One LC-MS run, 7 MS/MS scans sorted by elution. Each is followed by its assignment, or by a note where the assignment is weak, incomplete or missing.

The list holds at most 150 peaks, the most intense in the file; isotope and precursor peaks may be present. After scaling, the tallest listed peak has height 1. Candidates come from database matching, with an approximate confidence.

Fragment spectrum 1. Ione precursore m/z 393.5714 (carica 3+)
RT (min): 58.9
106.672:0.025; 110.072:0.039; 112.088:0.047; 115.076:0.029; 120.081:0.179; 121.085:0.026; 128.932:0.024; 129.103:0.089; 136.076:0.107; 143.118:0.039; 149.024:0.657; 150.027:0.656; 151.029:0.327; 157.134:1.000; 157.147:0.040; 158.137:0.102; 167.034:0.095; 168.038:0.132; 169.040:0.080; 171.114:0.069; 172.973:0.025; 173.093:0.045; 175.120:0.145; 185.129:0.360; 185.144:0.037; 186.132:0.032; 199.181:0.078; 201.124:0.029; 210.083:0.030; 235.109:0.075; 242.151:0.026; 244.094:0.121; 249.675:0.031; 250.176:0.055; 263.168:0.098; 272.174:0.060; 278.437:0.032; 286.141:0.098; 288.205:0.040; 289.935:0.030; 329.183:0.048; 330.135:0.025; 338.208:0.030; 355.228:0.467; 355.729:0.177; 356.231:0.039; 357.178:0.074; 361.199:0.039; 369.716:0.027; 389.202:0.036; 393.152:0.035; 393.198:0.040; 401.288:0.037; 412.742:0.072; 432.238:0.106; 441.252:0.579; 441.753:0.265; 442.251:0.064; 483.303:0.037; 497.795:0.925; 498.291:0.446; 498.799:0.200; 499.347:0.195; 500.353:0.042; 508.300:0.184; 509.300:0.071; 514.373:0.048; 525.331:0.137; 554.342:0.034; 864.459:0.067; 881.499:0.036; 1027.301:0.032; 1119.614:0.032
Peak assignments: 157.134 [a2], 497.795 [y9 2+], 441.252 [y8 2+], 355.228 [y6 2+], 185.129 [b2], 441.753 [y8 2+ iso1], 508.300 [y4-NH3], 355.729 [y6 2+ iso1], 175.120 [y1], 525.331 [y4], 244.094 [int. GDA], 158.137 [a2 iso1], 286.141 [int. LGD], 263.168 [y4 2+], 357.178 [int. LGDA], 412.742 [y7 2+], 509.300 [y4-NH3 iso1], 171.114 [int. LG], 442.251 [y8 2+ iso2], 272.174 [y2], 112.088 [immonium R-NH3], 356.231 [y6 2+ iso2], 143.118 [int. LG-CO], 881.499 [y8], 554.342 [y10 2+], 186.132 [b2 iso1]
Suggested sequence: ALLGDALPRPR 0.99
Modifications: none; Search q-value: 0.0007; Neutral mass: 1177.692 Da

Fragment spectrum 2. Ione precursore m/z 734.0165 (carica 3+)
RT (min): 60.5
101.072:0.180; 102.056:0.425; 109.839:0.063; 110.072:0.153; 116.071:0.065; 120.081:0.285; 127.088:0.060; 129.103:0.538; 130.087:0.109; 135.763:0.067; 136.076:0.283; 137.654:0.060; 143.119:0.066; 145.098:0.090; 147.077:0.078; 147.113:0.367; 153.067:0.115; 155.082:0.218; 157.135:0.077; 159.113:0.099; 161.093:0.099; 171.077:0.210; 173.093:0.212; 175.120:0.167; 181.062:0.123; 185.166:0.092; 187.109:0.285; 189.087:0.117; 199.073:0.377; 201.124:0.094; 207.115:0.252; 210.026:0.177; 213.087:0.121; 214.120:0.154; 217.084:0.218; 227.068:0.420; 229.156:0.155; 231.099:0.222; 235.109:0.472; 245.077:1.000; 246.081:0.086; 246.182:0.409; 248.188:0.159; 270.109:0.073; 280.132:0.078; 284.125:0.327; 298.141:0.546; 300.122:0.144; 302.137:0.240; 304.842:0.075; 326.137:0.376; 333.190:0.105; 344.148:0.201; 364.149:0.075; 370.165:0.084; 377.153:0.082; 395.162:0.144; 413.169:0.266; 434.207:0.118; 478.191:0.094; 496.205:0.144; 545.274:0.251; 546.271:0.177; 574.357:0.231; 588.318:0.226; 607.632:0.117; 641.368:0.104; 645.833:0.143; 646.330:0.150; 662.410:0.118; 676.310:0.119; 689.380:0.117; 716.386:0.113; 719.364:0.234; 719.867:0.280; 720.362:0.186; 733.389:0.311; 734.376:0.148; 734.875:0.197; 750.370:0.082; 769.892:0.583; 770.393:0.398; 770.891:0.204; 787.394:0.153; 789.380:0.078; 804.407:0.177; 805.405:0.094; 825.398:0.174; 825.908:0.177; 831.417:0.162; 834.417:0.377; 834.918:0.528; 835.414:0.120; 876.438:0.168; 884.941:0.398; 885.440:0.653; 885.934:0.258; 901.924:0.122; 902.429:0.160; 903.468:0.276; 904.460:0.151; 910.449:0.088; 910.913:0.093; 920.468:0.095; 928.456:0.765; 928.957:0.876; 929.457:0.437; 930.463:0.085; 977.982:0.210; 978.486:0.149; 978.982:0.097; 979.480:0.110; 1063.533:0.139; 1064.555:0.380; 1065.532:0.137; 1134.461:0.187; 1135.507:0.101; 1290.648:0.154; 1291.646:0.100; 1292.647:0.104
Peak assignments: 245.077 [b2], 928.957 [y17 2+ iso1], 928.456 [y17 2+], 885.440 [y16 2+ iso1], 769.892 [y14 2+], 129.103 [y1-H2O], 834.918 [y15 2+ iso1], 929.457 [y17 2+ iso2], 102.056 [a1], 227.068 [b2-H2O], 246.182 [y2], 770.393 [y14 2+ iso1], 884.941 [y16 2+], 834.417 [y15 2+], 326.137 [b3-H2O], 147.113 [y1], 284.125 [int. DVS-H2O], 120.081 [immonium F], 187.109 [int. VS], 719.867 [y13 2+ iso1], 903.468 [y8], 413.169 [b4-H2O], 885.934 [y16 2+ iso2], 302.137 [int. DVS], 719.364 [y13 2+], 574.357 [y5], 588.318 [y11 2+], 231.099 [int. TE], 217.084 [a2], 171.077 [int. ST-H2O], 977.982 [y18 2+], 770.891 [y14 2+ iso2], 344.148 [b3], 720.362 [y13 2+ iso2], 101.072 [immonium Q], 804.407 [y7], 825.398 [y15-H2O 2+], 876.438 [y16-NH3 2+], 229.156 [y2-NH3], 1290.648 [y12], 787.394 [y7-NH3], 646.330 [y12 2+ iso1], 978.486 [y18 2+ iso1], 645.833 [y12 2+], 213.087 [int. TE-H2O], 835.414 [y15 2+ iso2], 189.087 [int. ST], 689.380 [y6], 979.480 [y18 2+ iso3], 130.087 [y1-NH3], 1292.647 [y12 iso2], 1291.646 [y12 iso1], 161.093 [int. ST-CO], 159.113 [int. VS-CO], 978.982 [y18 2+ iso2], 805.405 [y7 iso1], 246.081 [b2 iso1], 364.149 [int. TFD]
Suggested sequence: EDVSTETFDSGKVDDSQIVK picked at isotope +1 0.99
Modifications: none; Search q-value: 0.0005; Neutral mass: 2199.028 Da (M+1 peak)

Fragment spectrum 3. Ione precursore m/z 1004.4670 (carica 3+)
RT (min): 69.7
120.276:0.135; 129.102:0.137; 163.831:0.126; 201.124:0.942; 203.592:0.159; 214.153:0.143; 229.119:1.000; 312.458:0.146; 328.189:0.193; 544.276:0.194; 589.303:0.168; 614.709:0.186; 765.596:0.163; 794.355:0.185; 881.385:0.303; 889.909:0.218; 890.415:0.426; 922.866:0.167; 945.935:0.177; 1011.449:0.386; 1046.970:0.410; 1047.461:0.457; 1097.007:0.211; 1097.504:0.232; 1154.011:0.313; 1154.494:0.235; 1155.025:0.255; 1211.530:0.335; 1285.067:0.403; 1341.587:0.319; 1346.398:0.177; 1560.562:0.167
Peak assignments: 229.119 [b2], 201.124 [a2], 890.415 [y18 2+ iso1], 1046.970 [y21 2+], 1011.449 [y20 2+], 1341.587 [y26 2+], 1154.011 [y23 2+], 881.385 [y9], 889.909 [y18 2+], 328.189 [b3], 794.355 [y8], 945.935 [y19-NH3 2+], 589.303 [b5], 129.102 [y1-H2O]
Suggested sequence: DLVNFNDVANEPRDANGTSVSSESASEGK picked at isotope +2 0.60; else DLVNFN[+0.9840]DVANEPRDANGTSVSSESASEGK picked at isotope +1 0.25
The extra dalton could be deamidation or an isotope peak.
Neutral mass: 3010.379 Da (M+2 peak)

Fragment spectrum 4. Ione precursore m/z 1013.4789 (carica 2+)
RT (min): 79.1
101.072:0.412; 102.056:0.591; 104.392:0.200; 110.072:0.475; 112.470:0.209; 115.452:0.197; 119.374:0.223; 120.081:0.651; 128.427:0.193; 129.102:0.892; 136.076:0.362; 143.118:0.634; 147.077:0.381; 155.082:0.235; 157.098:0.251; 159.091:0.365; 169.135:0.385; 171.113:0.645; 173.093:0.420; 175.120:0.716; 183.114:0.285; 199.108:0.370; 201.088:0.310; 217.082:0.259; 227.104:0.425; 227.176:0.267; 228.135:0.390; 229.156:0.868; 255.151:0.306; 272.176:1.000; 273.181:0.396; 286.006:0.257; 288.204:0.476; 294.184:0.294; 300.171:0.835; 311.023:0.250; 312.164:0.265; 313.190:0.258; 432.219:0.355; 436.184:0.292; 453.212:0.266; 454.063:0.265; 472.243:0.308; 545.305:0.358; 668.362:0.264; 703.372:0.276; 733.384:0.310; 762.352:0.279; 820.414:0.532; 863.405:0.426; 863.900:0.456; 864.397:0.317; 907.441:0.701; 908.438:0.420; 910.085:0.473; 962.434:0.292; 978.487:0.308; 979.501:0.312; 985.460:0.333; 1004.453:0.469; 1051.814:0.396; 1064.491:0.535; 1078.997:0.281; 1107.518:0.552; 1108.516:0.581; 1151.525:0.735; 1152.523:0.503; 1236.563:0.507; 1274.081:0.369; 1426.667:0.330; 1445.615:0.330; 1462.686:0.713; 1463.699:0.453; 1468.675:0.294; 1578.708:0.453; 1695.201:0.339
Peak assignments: 272.176 [a2], 300.171 [b2], 175.120 [y1], 907.441 [y9], 120.081 [immonium F], 102.056 [immonium E], 1108.516 [y11 iso1], 1107.518 [y11], 820.414 [y8], 1236.563 [y12], 288.204 [y2], 1004.453 [precursor-NH3 2+], 863.900 [y17 2+ iso1], 1578.708 [y16], 863.405 [y17 2+], 908.438 [y9 iso1], 273.181 [a2 iso1], 159.091 [immonium W], 545.305 [y5], 864.397 [y17 2+ iso2], 733.384 [y7], 978.487 [y10]
Suggested sequence: WLFGPTSEEASSTSGAEIR picked at isotope +1 0.90
Modifications: none; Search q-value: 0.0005; Neutral mass: 2024.943 Da (M+1 peak)

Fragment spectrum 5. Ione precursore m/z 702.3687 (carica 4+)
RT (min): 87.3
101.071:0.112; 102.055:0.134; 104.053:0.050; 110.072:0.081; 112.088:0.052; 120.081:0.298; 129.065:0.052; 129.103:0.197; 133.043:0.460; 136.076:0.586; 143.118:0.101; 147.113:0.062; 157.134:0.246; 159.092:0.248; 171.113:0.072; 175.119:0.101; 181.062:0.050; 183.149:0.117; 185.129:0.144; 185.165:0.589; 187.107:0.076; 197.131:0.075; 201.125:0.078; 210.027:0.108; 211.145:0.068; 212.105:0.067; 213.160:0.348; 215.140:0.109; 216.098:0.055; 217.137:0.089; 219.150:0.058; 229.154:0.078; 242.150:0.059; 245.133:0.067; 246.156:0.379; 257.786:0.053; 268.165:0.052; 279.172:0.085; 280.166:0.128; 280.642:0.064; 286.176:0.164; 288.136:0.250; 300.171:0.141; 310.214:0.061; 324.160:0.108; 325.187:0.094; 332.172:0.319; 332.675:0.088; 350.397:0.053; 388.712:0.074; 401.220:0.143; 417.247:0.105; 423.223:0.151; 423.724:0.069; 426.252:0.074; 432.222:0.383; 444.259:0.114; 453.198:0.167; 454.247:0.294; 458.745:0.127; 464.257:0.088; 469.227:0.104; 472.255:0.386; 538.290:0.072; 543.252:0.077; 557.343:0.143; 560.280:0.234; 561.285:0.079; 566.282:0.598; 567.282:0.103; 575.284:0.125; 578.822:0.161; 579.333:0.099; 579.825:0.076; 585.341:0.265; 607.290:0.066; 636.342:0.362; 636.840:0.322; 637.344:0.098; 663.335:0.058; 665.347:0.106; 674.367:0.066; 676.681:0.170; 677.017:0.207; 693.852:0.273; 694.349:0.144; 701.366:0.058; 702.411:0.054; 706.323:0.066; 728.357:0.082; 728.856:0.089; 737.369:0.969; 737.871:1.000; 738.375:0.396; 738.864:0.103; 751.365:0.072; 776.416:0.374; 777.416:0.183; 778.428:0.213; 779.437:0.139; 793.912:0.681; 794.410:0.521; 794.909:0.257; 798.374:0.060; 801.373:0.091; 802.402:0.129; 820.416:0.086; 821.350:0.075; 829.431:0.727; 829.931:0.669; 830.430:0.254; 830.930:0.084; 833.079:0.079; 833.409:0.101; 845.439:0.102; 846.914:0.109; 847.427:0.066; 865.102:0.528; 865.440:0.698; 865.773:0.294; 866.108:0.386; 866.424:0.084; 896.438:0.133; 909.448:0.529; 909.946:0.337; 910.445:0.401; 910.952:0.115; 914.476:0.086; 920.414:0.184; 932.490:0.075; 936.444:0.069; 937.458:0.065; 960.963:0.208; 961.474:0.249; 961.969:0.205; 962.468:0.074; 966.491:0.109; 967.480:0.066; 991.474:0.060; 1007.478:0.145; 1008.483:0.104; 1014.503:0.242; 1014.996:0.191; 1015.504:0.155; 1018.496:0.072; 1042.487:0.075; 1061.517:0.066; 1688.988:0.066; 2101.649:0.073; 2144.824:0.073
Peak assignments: 737.871 [y13 2+ iso1], 737.369 [y13 2+], 829.431 [y15 2+], 865.440 [y23 3+ iso1], 793.912 [y14 2+], 829.931 [y15 2+ iso1], 566.282 [int. PPEEL], 185.165 [a2], 909.448 [y16 2+], 865.102 [y23 3+], 794.410 [y14 2+ iso1], 133.043 [immonium C(cam)], 910.445 [y16 2+ iso2], 738.375 [y13 2+ iso2], 866.108 [y23 3+ iso3], 432.222 [y4], 246.156 [y2], 636.342 [y11 2+], 213.160 [b2], 909.946 [y16 2+ iso1], 636.840 [y11 2+ iso1], 865.773 [y23 3+ iso2], 693.852 [y12 2+], 794.909 [y14 2+ iso2], 830.430 [y15 2+ iso2], 1014.503 [y18 2+], 560.280 [y5], 778.428 [b7], 677.017 [y18 3+ iso1], 1014.996 [y18 2+ iso1], 676.681 [y18 3+], 453.198 [int. PPEE], 578.822 [y10 2+], 1015.504 [y18 2+ iso2], 694.349 [y12 2+ iso1], 779.437 [b7 iso1], 102.055 [immonium E], 802.402 [y7], 910.952 [y16 2+ iso3], 101.071 [immonium Q], 665.347 [b6], 469.227 [int. PEEL], 567.282 [int. PPEEL iso1], 175.119 [y1], 637.344 [y11 2+ iso2], 728.856 [y13-NH3 2+], 820.416 [y15-H2O 2+], 830.930 [y15 2+ iso3], 728.357 [y13-H2O 2+], 561.285 [y5 iso1], 543.252 [y5-NH3], 280.642 [y5 2+], 310.214 [b3], 663.335 [int. PPEELP], 112.088 [immonium R-NH3]
Suggested sequence: VLPPEELPLC[+57.0215]ALSDDRVVEIQGEAR picked at isotope +1 0.99
Modifications: carbamidomethylation on C10; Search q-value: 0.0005; Neutral mass: 2805.446 Da (M+1 peak)

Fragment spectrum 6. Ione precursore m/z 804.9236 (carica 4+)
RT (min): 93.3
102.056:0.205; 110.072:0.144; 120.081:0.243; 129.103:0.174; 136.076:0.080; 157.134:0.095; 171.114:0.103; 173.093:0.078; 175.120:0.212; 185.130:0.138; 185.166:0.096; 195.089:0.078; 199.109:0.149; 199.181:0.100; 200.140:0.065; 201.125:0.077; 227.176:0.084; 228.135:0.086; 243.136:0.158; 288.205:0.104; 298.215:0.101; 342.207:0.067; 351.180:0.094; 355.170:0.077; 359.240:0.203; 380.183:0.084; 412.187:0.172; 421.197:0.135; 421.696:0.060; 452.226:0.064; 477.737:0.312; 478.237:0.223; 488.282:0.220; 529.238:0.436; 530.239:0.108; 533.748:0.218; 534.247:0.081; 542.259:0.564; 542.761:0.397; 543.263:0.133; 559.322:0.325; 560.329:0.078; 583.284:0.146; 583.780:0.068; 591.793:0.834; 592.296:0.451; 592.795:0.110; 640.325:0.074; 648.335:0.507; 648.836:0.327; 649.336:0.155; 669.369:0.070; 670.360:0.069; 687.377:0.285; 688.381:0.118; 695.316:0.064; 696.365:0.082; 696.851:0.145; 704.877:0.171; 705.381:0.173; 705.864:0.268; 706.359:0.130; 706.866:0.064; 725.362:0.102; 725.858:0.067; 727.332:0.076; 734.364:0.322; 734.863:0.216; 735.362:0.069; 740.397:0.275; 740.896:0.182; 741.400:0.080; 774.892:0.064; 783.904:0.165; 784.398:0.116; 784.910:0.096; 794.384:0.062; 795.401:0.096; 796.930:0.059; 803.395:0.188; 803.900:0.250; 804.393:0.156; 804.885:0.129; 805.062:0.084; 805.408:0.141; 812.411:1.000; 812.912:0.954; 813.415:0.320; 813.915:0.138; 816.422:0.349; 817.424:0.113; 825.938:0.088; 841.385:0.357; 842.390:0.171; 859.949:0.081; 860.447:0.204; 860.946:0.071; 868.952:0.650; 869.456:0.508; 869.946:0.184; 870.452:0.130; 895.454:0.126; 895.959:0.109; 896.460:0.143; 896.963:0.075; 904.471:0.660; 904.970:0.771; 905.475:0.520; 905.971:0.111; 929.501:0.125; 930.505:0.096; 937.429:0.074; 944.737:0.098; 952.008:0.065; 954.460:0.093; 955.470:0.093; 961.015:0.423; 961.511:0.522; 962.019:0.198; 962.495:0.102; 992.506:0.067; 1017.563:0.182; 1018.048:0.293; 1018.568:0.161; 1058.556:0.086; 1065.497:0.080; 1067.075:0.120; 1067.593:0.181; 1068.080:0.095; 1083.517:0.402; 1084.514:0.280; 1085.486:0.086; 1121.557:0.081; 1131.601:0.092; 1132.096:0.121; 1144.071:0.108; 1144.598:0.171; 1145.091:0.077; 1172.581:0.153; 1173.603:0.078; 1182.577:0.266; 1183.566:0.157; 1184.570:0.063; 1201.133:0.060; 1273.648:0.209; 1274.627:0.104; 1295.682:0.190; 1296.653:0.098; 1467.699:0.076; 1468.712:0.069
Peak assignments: 812.411 [y15 2+], 812.912 [y15 2+ iso1], 591.793 [b11 2+], 904.970 [y17 2+ iso1], 904.471 [y17 2+], 868.952 [y16 2+], 542.259 [b10 2+], 961.511 [y18 2+ iso1], 905.475 [y17 2+ iso2], 869.456 [y16 2+ iso1], 648.335 [b12 2+], 592.296 [b11 2+ iso1], 529.238 [b5], 961.015 [y18 2+], 1083.517 [b10], 542.761 [b10 2+ iso1], 841.385 [b8], 816.422 [y7], 648.836 [b12 2+ iso1], 559.322 [y5], 734.364 [y13 2+], 813.415 [y15 2+ iso2], 477.737 [b9 2+], 687.377 [y6], 1084.514 [b10 iso1], 740.397 [b14 2+], 705.864 [y12 2+], 1182.577 [b11], 478.237 [b9 2+ iso1], 488.282 [y4], 533.748 [b10-NH3 2+], 734.863 [y13 2+ iso1], 175.120 [y1], 1273.648 [y11], 102.056 [immonium E], 860.447 [y16-NH3 2+], 359.240 [y3], 962.019 [y18 2+ iso2], 1295.682 [b12], 1017.563 [y19 2+], 740.896 [b14 2+ iso1], 705.381 [b13 2+ iso1], 412.187 [b8-H2O 2+], 704.877 [b13 2+], 842.390 [b8 iso1], 783.904 [y14 2+], 243.136 [int. LE], 649.336 [b12 2+ iso2], 1172.581 [y10], 199.109 [int. PT], 583.284 [b11-NH3 2+], 696.851 [y12-H2O 2+], 110.072 [immonium H], 896.460 [y17-H2O 2+ iso2], 185.130 [int. LA], 813.915 [y15 2+ iso3], 421.197 [b8 2+], 543.263 [b10 2+ iso2], 706.359 [y12 2+ iso1], 895.454 [y17-H2O 2+], 929.501 [y8], 1132.096 [y21 2+ iso1], 1067.075 [y20 2+], 688.381 [y6 iso1], 784.398 [y14 2+ iso1], 817.424 [y7 iso1], 905.971 [y17 2+ iso3], 592.795 [b11 2+ iso2], 895.959 [y17-H2O 2+ iso1], 1144.071 [b22 2+], 530.239 [b5 iso1], 288.205 [y2], 171.114 [int. LG], 725.362 [y13-H2O 2+], 298.215 [int. LLA], 199.181 [int. LL-CO], 930.505 [y8 iso1], 157.134 [int. LA-CO], 351.180 [int. GVGH], 955.470 [b9 iso1], 954.460 [b9], 1131.601 [y21 2+], 1058.556 [y9], 228.135 [int. NL], 227.176 [int. LL], 696.365 [b13-NH3 2+], 859.949 [y16-H2O 2+], 534.247 [b10-NH3 2+ iso1], 741.400 [b14 2+ iso2], 1065.497 [b10-H2O], 195.089 [int. GH], 560.329 [y5 iso1], 355.170 [b7-H2O 2+], 1467.699 [y13], 727.332 [b7], 896.963 [y17-H2O 2+ iso3], 937.429 [b9-NH3], 860.946 [y16-NH3 2+ iso1], 669.369 [y6-H2O], 735.362 [y13 2+ iso2], 1468.712 [y13 iso1], 670.360 [y6-NH3], 583.780 [b11-NH3 2+ iso1], 725.858 [y13-H2O 2+ iso1], 342.207 [y3-NH3], 200.140 [int. NL-CO], 952.008 [y18-H2O 2+], 706.866 [y12 2+ iso2], 774.892 [y14-H2O 2+], 421.696 [b8 2+ iso1], 796.930 [b15 2+]
Suggested sequence: ARDADPTNLEVLLALGVGHTNELEQAEALR picked at isotope +1 0.99
Modifications: none; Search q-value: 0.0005; Neutral mass: 3215.665 Da (M+1 peak)

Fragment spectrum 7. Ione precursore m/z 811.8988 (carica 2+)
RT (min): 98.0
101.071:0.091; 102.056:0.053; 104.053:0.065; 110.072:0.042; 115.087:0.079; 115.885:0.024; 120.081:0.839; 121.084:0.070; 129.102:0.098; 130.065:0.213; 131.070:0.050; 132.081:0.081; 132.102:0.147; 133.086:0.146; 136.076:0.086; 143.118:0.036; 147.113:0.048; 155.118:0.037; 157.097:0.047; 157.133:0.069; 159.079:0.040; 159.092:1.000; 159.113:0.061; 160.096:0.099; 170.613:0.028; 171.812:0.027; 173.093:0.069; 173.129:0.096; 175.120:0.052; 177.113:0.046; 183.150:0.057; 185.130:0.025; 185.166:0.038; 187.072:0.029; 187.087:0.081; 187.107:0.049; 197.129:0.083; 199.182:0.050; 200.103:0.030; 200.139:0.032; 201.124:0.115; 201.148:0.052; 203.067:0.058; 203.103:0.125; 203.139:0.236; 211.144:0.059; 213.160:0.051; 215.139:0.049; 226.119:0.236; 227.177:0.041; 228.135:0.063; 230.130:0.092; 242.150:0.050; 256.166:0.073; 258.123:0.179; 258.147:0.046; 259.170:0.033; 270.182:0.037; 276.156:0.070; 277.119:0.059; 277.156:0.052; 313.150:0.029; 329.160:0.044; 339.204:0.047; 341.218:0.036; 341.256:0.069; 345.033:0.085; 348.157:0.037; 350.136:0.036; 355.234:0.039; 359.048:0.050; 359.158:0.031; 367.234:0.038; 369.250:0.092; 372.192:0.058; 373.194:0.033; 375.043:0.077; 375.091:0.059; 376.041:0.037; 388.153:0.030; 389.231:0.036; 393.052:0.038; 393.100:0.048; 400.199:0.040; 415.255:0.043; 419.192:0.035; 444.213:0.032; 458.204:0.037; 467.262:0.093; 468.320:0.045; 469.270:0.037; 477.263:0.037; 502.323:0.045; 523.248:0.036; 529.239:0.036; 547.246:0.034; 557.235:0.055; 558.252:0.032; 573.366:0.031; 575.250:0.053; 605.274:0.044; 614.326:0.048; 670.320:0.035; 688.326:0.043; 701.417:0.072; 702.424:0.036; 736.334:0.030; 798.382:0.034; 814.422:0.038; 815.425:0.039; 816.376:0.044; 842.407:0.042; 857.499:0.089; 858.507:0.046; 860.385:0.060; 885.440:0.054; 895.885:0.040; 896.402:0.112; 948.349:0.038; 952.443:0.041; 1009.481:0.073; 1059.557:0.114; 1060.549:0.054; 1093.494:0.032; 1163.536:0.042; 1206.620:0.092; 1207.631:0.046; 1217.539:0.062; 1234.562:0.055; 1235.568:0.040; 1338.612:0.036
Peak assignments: 159.092 [immonium W], 120.081 [immonium F], 203.139 [y2], 132.102 [y1], 160.096 [immonium W iso1], 467.262 [int. PQLQ], 101.071 [immonium Q], 121.084 [immonium F iso1], 1217.539 [b11-NH3], 203.067 [b2], 1234.562 [b11], 557.235 [b5-H2O], 575.250 [b5], 102.056 [immonium E], 614.326 [int. PQLQF], 339.204 [int. PQL], 329.160 [int. AAW], 816.376 [b7], 688.326 [b6], 1163.536 [b10], 1235.568 [b11 iso1], 400.199 [int. AAWA], 348.157 [int. FEA], 458.204 [int. EAAW], 350.136 [b3], 419.192 [int. FEAA], 670.320 [b6-H2O], 798.382 [b7-H2O], 185.130 [y2-H2O]
Suggested sequence: SDFPQLQFEAAWAL 0.80
Neutral mass: 1621.783 Da

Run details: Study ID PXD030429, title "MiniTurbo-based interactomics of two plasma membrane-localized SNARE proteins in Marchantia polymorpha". The sample was obtained from Marchantia polymorpha. Digestion enzyme: trypsin. Fragmentation was carried out by HCD, with Q Exactive as the instrument.